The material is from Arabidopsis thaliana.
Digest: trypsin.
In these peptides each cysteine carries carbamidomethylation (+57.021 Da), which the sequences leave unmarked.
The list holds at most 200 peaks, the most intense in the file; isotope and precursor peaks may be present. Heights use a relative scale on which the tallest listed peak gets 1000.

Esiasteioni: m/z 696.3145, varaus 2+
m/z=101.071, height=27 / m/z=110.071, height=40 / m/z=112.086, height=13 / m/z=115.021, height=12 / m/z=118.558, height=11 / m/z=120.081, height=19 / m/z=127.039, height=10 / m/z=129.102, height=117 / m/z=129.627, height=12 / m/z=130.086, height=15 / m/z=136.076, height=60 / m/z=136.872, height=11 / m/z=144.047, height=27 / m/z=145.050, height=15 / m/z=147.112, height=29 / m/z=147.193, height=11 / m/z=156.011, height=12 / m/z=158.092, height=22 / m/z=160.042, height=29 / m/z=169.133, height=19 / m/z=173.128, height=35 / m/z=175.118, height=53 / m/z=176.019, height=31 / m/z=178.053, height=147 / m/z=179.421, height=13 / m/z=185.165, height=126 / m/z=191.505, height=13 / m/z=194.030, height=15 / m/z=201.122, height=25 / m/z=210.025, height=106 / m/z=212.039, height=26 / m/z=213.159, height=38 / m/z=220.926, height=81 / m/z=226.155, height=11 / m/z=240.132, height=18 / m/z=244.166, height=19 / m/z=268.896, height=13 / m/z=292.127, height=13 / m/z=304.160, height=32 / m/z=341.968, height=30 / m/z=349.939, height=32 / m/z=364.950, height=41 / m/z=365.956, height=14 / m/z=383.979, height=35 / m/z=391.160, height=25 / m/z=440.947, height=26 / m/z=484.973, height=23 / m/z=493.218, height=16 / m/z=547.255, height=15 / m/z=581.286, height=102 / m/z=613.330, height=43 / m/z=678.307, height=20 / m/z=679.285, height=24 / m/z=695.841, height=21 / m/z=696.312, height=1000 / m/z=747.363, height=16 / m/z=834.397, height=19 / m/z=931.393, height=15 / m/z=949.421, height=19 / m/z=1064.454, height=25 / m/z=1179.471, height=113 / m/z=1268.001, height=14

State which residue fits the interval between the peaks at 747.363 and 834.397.
The residue mass of serine (S) is 87.032, which matches the gap of 87.034.

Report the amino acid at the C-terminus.
Residue: arginine (R).

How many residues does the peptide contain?
It contains 12 residues.

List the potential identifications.
LVDDDSSIQDER (very likely, 90%)

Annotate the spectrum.
101.07	Imm-Q
112.09	Imm-R-NH3
158.09	y1-NH3
175.12	y1
185.17	a2
213.16	b2
304.16	y2
547.26	y4
696.31	p^2+
747.36	y6
834.40	y7
931.39	y8-H2O
949.42	y8
1064.45	y9
1179.47	y10

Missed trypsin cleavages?
Missed cleavages: none.

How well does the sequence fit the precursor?
Taking 696.3179 as the calculated m/z, the error equals -4.9 ppm.

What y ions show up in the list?
y1, y2, y4, y6, y7, y8, y9 and y10.